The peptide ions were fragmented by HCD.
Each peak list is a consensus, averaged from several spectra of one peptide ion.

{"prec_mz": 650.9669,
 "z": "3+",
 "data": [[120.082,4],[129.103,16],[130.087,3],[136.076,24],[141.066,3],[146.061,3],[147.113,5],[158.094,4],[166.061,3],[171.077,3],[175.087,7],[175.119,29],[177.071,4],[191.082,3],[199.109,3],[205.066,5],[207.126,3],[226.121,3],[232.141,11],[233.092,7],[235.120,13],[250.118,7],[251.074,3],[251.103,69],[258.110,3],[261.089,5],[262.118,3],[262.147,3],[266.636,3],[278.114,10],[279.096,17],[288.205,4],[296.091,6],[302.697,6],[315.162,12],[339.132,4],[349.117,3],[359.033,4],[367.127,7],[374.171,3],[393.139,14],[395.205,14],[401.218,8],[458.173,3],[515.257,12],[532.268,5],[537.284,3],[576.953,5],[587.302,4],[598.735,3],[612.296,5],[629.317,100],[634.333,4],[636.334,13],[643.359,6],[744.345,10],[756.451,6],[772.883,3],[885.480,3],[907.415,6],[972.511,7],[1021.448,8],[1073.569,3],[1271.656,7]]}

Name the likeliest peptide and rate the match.
M[Oxidation]GW[Oxidation]SGEPTTSELKNPER
Assignment confidence: almost certain, 99%

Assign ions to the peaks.
175.119: y1 +R, 401.218: y3 +PE, 515.257: y4 +N, 643.359: y5 +K, 756.451: y6 +L, 885.480: y7 +E, 972.511: y8 +S, 1073.569: y9 +T, 537.284: y9++, 1271.656: y11 +PT, 636.334: y11++, 772.883: y14++ +SGE, 205.066: b2 +M[Oxidation]G, 158.094: y1-NH3, 141.066: b2-CH4SO, 177.071: a2

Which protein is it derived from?
Endo-type membrane-bound lytic murein transglycosylase A (emtA, P0C960), residues 96 to 112.

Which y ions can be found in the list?
y1, y3, y4, y5, y6, y7, y8, y9, y11 and y14.